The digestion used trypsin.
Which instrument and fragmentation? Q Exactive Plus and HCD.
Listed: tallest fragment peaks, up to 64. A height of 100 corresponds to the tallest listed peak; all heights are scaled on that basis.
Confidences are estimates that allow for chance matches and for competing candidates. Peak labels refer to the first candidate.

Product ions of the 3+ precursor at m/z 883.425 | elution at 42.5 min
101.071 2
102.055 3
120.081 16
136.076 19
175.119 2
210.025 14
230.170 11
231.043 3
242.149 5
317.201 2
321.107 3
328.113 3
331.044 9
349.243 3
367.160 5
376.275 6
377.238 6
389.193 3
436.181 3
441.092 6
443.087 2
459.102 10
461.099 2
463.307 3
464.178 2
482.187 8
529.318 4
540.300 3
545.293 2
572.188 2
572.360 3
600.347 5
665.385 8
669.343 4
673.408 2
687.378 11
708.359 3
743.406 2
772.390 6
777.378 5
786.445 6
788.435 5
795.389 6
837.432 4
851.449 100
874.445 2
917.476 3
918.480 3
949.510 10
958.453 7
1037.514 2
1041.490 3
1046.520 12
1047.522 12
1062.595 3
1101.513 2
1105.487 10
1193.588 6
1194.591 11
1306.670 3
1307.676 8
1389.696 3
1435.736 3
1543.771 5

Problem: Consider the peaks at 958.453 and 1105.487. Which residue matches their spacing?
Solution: The peaks are 147.034 apart, matching methionine (M) with oxidation with residue mass 147.035.

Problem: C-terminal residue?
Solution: The residue is arginine (R).

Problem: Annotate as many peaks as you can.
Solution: y1 +R (175.119); y5 (600.347); y6 +S (687.378); y7 +V (786.445); y8 +Y (949.510); y9 +I (1062.595); y12 +PDD (1389.696); y14 +PG (1543.771); y14^2 (772.390); b1 +[TMT6plex]-S (317.201); b3 +PM (545.293); b4 +Y (708.359); b5 +S (795.389); b6 +Y (958.453); b7 +M[Oxidation] (1105.487); b5-H2O (777.378); b7-CH4SO (1041.490); internal PDD (328.113); internal PGPD (367.160); internal PGPDD (482.187); Imm-Q (101.071); Imm-Y (136.076); tag ion (230.170)

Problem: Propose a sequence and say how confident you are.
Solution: [TMT6plex]-SPMYSYM[Oxidation]PGPDDIYVSPSQIR
Match confidence: confident
Probable second peptide in the scan: [TMT6plex]-FYEM[Oxidation]LGDMASK[TMT6plex] (2+, m/z 883.45): y1 (376.275); y2 (463.307); b2 (540.300); y4 (665.385); b3 (669.343); y6 (837.432); b7 (1101.513)